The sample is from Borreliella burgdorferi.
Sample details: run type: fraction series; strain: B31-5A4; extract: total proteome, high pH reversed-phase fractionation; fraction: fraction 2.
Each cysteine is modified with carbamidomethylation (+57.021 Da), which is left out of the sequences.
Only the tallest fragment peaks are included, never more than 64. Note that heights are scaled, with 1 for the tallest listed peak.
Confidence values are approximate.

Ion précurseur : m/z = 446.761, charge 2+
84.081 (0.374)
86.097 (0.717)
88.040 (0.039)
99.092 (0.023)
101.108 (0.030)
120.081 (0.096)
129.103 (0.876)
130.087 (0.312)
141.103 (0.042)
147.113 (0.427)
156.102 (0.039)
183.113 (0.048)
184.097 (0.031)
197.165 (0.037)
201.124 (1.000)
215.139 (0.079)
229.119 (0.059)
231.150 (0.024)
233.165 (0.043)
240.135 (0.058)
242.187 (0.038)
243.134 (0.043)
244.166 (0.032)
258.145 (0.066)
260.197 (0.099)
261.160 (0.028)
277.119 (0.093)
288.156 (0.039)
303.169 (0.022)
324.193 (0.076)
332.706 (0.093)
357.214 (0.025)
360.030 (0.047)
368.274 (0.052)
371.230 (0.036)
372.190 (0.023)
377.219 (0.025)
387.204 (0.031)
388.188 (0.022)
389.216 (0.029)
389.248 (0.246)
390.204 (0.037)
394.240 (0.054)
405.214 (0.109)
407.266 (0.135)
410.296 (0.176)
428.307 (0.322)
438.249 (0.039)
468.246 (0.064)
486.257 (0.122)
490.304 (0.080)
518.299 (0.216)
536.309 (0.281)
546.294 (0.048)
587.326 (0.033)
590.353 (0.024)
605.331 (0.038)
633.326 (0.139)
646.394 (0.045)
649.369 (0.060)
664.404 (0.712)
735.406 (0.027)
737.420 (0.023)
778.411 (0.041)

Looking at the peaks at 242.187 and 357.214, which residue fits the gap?
A difference of 115.027 is observed; it matches asparagine (N) with deamidation, residue mass 115.027.

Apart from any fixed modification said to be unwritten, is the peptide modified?
Yes; deamidation on N3.

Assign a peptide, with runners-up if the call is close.
KIN(+0.98)EFIK, secure

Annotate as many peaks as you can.
84.081: immonium K-NH3
86.097: immonium L/I
101.108: a1
120.081: immonium F
129.103: y1-H2O
130.087: y1-NH3
147.113: y1
242.187: b2
260.197: y2
357.214: b3
372.190: internal-EFI-H2O
390.204: internal-EFI
407.266: y3
438.249: precursor-NH3++
468.246: b4-H2O
486.257: b4
518.299: y4-H2O
536.309: y4
605.331: a5
633.326: b5